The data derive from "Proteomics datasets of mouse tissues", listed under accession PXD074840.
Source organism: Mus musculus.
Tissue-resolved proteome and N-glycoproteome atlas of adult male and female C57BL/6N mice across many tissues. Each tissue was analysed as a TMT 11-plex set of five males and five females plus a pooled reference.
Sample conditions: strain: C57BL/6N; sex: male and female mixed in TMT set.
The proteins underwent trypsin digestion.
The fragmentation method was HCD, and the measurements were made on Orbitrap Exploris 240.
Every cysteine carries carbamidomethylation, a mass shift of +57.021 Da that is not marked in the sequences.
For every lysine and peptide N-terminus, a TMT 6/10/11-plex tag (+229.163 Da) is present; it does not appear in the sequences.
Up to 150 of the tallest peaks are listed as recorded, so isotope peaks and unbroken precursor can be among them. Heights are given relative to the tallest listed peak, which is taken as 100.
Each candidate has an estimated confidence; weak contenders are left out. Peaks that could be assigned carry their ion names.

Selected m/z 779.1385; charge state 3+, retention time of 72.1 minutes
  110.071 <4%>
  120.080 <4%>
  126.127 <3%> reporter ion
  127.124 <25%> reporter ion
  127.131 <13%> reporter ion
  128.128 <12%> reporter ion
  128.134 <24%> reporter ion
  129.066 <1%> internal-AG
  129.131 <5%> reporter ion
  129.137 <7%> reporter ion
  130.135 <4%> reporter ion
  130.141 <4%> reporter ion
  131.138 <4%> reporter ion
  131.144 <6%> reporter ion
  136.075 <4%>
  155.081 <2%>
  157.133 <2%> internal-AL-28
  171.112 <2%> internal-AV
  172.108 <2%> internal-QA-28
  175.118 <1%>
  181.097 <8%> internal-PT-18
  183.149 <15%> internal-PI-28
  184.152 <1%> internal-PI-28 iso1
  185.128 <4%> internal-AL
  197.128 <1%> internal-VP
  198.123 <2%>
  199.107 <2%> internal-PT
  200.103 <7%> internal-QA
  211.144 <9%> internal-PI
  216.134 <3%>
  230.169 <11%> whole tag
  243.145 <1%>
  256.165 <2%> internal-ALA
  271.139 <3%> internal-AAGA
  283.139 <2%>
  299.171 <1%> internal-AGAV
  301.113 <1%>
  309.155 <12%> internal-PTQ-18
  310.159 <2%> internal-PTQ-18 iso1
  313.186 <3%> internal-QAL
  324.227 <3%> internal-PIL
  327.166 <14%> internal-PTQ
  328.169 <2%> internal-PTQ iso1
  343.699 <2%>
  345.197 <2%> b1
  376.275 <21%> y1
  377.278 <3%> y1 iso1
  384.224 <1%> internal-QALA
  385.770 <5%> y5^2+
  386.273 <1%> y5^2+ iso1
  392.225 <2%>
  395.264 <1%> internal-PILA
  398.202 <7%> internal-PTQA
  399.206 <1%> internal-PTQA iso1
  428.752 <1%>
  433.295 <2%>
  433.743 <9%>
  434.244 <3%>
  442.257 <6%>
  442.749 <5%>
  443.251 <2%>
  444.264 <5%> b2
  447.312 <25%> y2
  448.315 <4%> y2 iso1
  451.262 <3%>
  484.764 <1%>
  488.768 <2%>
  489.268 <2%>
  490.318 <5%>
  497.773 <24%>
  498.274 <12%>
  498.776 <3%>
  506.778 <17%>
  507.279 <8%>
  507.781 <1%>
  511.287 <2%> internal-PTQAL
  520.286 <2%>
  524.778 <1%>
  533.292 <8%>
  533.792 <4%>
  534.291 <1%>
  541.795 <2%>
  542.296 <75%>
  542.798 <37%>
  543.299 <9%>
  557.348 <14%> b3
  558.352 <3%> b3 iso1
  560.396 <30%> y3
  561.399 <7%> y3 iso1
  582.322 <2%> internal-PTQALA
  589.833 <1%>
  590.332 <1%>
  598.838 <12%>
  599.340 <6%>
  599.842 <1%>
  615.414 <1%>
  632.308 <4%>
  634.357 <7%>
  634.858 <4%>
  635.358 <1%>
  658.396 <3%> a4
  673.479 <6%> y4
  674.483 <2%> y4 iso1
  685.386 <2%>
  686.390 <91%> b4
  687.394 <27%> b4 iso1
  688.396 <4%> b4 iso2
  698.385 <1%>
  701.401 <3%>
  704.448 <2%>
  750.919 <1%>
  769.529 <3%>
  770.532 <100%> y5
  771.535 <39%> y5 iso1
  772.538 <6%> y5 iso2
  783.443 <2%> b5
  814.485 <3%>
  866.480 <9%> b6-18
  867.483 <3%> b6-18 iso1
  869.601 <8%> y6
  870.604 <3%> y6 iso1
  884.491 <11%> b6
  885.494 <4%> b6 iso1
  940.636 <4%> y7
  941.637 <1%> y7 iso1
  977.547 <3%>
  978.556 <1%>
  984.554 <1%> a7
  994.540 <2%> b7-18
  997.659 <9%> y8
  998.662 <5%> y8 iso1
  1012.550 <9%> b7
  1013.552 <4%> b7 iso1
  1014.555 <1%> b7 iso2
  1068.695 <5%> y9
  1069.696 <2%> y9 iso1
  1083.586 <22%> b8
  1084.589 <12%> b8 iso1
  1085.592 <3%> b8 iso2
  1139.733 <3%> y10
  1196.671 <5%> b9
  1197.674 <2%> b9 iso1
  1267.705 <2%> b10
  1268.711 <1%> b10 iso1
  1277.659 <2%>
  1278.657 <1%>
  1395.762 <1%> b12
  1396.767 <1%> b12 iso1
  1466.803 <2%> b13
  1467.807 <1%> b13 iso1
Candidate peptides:
- DVLEPTQALAAGAVPILAK (confidence 0.99)
Mods: only the fixed ones
Formula: C101[13C]8H185N23[15N]2O30
Theoretical neutral mass: 2334.3928 Da
Precursor error: +0.4 ppm
Backbone bonds with an ion: 18 of 18
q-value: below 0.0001
Protein match: A-kinase anchor protein 12 (Akap12, Q9WTQ5)
Location: 1208-1226
Residues the ladder does not order: none